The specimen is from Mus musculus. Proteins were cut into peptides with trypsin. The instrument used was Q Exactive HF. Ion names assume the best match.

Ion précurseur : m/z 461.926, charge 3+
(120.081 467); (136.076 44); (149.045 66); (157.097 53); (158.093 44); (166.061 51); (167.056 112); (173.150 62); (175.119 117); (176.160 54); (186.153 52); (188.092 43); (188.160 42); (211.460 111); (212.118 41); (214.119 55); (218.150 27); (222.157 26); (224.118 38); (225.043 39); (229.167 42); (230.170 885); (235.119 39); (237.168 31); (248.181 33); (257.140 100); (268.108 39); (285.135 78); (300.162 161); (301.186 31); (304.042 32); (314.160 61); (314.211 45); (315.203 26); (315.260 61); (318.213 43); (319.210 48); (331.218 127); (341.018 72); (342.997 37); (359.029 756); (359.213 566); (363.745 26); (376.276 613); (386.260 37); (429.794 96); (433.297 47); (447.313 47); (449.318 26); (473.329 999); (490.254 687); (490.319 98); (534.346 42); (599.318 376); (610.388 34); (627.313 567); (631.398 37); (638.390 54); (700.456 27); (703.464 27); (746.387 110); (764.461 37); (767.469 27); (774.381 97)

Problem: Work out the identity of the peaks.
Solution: 376.28 -> y_1+ +K(tmt), 473.33 -> y_2+ +P, 237.17 -> y_2++, 610.39 -> y_3+ +H, 359.21 -> b_1+ +(tmt)-E, 490.25 -> b_2+ +M, 627.31 -> b_3+ +H, 314.16 -> b_3++, 774.38 -> b_4+ +F, 331.22 -> a_1+, 599.32 -> a_3+, 746.39 -> a_4+, 235.12 -> int. HP, 257.14 -> int. HF-CO, 285.14 -> int. HF, 120.08 -> imm(F), 230.17 -> intact tag

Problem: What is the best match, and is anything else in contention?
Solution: (tmt)-EMHFHPK(tmt) [0.99]

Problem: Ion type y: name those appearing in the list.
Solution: y1, y2 and y3.

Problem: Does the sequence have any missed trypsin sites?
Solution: Zero.

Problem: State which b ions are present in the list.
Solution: b1, b2, b3 and b4.

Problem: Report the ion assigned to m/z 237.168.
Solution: m/z: 237.168 | Ion: y_2++ | Description: the last 2 residues (PK), charge 2+